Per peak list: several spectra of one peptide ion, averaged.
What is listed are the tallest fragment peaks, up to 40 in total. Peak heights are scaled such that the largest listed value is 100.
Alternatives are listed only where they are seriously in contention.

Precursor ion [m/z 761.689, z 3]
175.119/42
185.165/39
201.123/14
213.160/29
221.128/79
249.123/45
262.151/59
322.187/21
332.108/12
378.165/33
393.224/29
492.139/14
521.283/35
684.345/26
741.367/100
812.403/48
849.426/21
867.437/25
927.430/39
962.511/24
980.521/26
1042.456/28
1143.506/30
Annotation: 175.119 y1, 322.187 y2, 393.224 y3, 521.283 y4, 684.345 y5, 741.367 y6, 812.403 y7, 927.430 y8, 1042.456 y9, 1143.506 y10, 213.160 b2, 867.437 b8, 980.521 b9, 849.426 b8-H2O, 962.511 b9-H2O, 185.165 a2, 332.108 int(TDD), 492.139 int(C[Carbamidomethyl]TDD)
Hits:
1. VLIMHGDTLC[Carbamidomethyl]TDDAGYQAFR, 99%
Modified residues: carbamidomethylation on C10
Chemical formula: C98H151N27O32S2
Theoretical neutral mass: 2282.0460 Da
Protein's organism: Escherichia coli
Order taken from the database: V1-L2, I3-T8

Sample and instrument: The biological source of the sample is Escherichia coli. The data were collected using HCD fragmentation.